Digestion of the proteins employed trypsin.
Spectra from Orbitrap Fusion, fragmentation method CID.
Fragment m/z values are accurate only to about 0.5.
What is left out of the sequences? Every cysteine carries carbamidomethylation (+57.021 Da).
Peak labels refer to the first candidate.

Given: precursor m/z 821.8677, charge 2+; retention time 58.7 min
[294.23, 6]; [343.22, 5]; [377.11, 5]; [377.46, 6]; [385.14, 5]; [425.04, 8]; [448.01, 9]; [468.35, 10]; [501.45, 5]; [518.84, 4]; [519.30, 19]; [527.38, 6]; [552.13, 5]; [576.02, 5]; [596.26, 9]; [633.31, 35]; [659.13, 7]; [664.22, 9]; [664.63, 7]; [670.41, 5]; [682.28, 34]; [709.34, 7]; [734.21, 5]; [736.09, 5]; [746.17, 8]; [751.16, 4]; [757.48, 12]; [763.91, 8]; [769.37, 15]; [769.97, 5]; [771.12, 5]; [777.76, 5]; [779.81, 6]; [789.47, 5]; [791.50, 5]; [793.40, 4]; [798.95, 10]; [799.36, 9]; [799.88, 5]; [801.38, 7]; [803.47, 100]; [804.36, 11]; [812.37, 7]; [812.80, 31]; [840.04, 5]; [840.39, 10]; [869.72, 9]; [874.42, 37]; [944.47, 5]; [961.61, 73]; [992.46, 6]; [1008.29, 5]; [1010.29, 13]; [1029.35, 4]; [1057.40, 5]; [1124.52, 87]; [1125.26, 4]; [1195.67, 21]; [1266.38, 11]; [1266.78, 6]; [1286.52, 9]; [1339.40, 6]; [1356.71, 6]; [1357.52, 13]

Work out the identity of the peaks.
y3 377.11, y6 633.31, y7 746.17, y8 803.47, y9 874.42, y10 961.61, y14^2+ 670.41, b7 682.28, b8 769.37, b9 840.39, b11 1010.29, b14 1266.38, y10-NH3 944.47, b7-H2O 664.22, b8-H2O 751.16, b11-H2O 992.46, a9 812.37, b5 or y4 448.01, y5 or b6 519.30, y11 or b12 1124.52, y12 or b13 1195.67, precursor-H2O^2+ 812.80, y8 iso1 804.36

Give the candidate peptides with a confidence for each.
MGDSGAYSAGINAATEK, 99%

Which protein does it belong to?
V-type proton ATPase subunit G (AB1Y20_000924, A0AB34K674), residues 87 to 103.

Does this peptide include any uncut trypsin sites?
No, none.